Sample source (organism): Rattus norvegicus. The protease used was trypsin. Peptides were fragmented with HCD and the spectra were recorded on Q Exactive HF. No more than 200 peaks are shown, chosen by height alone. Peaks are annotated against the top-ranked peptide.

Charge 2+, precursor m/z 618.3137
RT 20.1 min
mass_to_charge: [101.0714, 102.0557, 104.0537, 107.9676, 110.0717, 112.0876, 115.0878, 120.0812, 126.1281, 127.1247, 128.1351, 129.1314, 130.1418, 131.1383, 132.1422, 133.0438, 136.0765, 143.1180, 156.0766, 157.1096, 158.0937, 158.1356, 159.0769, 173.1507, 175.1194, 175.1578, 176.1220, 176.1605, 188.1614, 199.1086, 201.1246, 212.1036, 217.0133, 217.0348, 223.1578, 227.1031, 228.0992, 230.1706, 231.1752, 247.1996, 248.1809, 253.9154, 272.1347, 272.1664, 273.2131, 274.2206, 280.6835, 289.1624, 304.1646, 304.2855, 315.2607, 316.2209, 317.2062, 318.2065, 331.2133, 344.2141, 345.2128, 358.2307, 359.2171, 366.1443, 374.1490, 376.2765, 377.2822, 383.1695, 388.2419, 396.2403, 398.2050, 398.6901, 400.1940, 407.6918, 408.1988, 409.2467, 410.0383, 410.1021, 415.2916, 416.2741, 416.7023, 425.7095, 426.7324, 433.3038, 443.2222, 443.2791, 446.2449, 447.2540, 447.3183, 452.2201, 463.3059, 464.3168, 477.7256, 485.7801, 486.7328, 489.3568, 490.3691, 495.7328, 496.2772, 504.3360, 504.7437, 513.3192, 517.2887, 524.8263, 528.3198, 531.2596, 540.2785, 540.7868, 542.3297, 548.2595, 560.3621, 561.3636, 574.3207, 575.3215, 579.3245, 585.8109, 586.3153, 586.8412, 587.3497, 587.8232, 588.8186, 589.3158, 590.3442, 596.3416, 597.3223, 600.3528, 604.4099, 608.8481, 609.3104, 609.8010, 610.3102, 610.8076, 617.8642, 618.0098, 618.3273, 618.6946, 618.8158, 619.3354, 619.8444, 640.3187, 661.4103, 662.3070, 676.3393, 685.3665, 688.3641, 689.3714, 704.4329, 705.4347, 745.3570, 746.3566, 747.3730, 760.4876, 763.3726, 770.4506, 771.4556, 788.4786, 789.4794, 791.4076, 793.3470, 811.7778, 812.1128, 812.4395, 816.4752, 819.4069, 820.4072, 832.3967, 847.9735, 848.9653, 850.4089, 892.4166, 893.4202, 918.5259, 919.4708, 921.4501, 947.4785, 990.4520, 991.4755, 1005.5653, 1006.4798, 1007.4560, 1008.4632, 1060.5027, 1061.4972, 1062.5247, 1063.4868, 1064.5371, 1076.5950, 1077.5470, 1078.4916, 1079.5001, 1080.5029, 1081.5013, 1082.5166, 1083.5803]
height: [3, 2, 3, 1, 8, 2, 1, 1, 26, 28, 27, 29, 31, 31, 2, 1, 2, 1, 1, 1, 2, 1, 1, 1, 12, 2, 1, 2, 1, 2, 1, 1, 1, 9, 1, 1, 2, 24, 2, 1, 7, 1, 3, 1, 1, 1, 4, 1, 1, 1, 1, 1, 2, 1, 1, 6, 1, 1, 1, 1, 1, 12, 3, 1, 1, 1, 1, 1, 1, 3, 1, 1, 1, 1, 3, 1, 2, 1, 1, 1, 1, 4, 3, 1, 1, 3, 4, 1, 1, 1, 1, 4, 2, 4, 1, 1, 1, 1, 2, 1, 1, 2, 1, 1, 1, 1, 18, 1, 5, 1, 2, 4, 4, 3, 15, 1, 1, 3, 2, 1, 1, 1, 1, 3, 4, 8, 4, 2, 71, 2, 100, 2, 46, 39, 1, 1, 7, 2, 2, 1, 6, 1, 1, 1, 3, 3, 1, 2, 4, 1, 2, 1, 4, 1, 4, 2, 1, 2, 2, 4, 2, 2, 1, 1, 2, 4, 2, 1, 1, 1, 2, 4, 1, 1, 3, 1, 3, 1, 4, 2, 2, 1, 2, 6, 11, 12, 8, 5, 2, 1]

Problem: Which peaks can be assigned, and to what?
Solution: y1 +R 175.12; y2 +N 289.16; y4 +MQ 548.26; y5 +N 662.31; y6 +M 793.35; y7 +V 892.42; b1 +(tmt)-N 344.21; b2 +V 443.28; b3 +M 574.32; b4 +N 688.36; b5 +M 819.41; b6 +Q 947.48; b7 +N 1061.50; y1-H2O 157.11; y1-NH3 158.09; y2-NH3 272.13; y3-NH3 400.19; a1 316.22; a2 415.29; a5 791.41; a6 919.47; parent-H2O^2 609.31; parent-NH3^2 609.80; int NMQ 374.15; immonium Q 101.07; immonium M 104.05; immonium R-NH3 112.09; intact tag 230.17; reporter 126.13; reporter 127.12; reporter 128.14; reporter 129.13; reporter 130.14; reporter 131.14; reporter+i 132.14; y1+i 176.12; intact tag+i 231.18; b3+i 575.32; b4+i 689.37; b5+i 820.41; y7+i 893.42

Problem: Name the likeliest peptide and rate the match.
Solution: (tmt)-NVMNMQNR
P(correct): 99%